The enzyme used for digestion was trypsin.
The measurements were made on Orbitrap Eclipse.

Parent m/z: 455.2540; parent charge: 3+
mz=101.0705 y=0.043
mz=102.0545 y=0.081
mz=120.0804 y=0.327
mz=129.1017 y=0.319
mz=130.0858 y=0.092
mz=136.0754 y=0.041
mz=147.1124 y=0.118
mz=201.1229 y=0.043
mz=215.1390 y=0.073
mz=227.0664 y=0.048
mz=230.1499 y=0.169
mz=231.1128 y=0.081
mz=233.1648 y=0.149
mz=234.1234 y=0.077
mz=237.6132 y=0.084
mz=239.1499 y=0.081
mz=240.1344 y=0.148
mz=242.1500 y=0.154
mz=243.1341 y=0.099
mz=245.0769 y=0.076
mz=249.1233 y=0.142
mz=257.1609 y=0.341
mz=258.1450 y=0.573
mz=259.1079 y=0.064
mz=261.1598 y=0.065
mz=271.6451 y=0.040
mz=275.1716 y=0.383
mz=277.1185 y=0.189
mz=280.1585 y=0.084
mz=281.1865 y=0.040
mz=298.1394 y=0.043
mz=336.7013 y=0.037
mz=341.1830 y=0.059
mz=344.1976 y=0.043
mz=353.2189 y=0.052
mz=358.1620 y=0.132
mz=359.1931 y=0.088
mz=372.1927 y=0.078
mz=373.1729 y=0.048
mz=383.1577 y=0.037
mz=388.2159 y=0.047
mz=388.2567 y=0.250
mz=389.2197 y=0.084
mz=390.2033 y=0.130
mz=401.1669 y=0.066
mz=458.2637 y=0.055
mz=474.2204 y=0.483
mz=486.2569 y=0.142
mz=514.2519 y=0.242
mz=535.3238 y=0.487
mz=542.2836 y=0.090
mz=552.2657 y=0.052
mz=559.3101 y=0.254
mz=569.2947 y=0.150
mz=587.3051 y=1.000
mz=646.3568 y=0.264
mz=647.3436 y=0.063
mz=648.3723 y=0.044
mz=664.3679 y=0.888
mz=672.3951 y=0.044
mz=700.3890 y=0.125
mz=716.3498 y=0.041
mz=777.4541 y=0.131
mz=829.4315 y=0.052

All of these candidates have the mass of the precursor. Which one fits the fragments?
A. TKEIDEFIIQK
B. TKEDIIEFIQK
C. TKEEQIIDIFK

B.

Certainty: almost certain, 99%
Fragment annotation: Imm-Q at 101.07, Imm-E at 102.05, Imm-F at 120.08, y1-H2O+ at 129.10, y1-NH3+ at 130.09, y1+ at 147.11, internal IE-CO at 215.14, internal ED-H2O at 227.07, b2+ at 230.15, internal FI-CO at 233.16, b4++ at 237.61, internal IQ at 242.15, internal IE at 243.13, internal ED at 245.08, internal EF-CO at 249.12, y2-H2O+ at 257.16, y2-NH3+ at 258.15, internal EF-H2O at 259.11, internal FI at 261.16, y2+ at 275.17, internal EF at 277.12, b3-H2O+ at 341.18, internal EDI at 358.16, b3+ at 359.19, internal IEF-H2O at 372.19, internal KED at 373.17, y3+ at 388.26, internal FIQ at 389.22, internal IEF at 390.20, b4+ at 474.22, internal KEDI at 486.26, y4+ at 535.32, a5+ at 559.31, b5-H2O+ at 569.29, b5+ at 587.31, y5-H2O+ at 646.36, y5-NH3+ at 647.34, y5+ at 664.37, a6+ at 672.40, b6+ at 700.39, y6+ at 777.45, b7+ at 829.43